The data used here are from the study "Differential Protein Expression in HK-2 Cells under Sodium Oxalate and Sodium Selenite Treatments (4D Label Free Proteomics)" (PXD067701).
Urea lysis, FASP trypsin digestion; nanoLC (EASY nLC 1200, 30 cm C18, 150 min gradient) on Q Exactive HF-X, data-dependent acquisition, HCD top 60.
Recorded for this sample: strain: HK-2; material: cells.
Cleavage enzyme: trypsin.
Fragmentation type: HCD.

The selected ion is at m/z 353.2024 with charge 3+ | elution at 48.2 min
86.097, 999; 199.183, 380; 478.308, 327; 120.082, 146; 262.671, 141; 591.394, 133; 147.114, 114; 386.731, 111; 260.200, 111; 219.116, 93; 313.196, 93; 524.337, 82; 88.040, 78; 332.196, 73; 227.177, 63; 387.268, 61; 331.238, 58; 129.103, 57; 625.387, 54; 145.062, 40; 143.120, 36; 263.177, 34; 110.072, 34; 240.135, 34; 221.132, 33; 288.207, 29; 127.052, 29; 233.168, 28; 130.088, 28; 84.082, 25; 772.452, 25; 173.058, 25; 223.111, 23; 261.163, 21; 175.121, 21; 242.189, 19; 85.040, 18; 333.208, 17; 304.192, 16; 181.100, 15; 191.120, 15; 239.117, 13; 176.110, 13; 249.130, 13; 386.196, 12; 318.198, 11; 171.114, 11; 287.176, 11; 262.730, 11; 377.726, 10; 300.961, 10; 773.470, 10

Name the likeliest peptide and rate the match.
- DGLFTHVLR: near certain

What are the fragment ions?
  86.097 imm. L/I
  120.082 imm. F
  262.671 y4(2+)
  386.731 y6(2+)
  313.196 y5(2+)
  524.337 y4
  88.040 a1
  625.387 y5
  145.062 a2
  143.120 int. GL-CO
  110.072 imm. H
  288.207 y2
  233.168 int. LF-CO
  772.452 y6
  173.058 b2
  261.163 int. LF
  175.121 y1
  304.192 y5-H2O(2+)
  239.117 int. TH
  171.114 int. GL
  377.726 y6-H2O(2+)

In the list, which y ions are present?
y1, y2, y4, y5 and y6.

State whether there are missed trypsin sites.
The peptide contains none.